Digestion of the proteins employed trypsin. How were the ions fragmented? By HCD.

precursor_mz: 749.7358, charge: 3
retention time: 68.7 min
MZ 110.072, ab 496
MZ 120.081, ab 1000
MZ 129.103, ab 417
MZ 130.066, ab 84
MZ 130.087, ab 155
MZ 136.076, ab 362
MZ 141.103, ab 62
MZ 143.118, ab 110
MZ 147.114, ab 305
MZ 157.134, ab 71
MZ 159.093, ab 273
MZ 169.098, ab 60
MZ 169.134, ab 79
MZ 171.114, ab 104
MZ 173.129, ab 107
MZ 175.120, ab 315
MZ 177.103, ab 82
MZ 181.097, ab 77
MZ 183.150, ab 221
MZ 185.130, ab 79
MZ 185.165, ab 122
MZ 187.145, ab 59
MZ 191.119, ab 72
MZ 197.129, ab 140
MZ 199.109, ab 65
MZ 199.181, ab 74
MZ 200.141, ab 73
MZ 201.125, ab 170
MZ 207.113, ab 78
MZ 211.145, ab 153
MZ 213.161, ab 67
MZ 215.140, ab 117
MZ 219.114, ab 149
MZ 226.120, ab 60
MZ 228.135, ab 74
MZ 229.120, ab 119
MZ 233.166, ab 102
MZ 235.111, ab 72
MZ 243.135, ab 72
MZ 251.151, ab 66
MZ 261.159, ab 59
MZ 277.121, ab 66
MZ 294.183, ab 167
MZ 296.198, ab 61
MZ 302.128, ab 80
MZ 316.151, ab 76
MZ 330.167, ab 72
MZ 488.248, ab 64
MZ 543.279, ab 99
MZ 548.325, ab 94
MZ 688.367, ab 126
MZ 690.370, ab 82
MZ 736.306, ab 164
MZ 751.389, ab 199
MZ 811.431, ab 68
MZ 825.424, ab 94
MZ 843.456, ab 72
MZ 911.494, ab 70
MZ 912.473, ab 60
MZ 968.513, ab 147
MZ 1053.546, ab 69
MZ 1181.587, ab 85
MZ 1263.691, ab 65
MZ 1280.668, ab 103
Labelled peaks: y1 (175.120), y4 (488.248), y6 (688.367), y7 (825.424), y9 (1053.546), y10 (1181.587), y11 (1280.668), y12++ (690.370), y14++ (811.431), y16++ (911.494), Imm-H (110.072)
ID: GGTPLTVELVVQDLHSITPDR - 0.99
Molecular formula: C98H163N27O33
Precursor mass error: -2.3 ppm
Observed mass: 2246.186 Da